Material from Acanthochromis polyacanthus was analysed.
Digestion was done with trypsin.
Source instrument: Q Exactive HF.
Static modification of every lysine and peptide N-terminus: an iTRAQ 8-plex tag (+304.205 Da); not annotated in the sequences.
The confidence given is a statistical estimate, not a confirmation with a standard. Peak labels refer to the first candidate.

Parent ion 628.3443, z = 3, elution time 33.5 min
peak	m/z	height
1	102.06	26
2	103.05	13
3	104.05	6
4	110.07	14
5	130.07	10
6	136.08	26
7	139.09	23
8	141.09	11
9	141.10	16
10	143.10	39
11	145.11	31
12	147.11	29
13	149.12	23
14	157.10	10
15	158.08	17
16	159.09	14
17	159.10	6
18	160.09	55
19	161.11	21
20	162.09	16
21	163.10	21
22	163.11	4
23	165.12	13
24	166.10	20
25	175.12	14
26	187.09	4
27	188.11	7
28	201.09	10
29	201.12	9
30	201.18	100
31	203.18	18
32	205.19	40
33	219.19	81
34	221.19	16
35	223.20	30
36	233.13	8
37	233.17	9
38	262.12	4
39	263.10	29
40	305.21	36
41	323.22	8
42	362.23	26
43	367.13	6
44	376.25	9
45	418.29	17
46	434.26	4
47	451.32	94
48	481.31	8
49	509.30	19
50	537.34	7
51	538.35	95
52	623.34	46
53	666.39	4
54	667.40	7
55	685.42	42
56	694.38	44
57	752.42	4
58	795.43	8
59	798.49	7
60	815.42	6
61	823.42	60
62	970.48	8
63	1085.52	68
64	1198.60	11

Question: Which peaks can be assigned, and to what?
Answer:
  451.32 y1
  538.35 y2
  685.42 y3
  362.23 b1
  509.30 b2
  623.34 b3
  694.38 b4
  823.42 b5
  970.48 b6
  1085.52 b7
  1198.60 b8
  667.40 y3-H2O
  481.31 a2
  666.39 a4
  795.43 a5
  102.06 imm E
  305.21 cleaved tag

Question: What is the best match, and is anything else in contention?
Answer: GFNAEFDLFSK
How sure: near certain, 99%

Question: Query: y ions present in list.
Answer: y1, y2 and y3.

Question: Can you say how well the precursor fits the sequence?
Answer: Theoretical m/z = 628.3435, thus error = +1.3 ppm.

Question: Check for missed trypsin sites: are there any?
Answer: None were missed.

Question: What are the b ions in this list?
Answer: b1, b2, b3, b4, b5, b6, b7 and b8.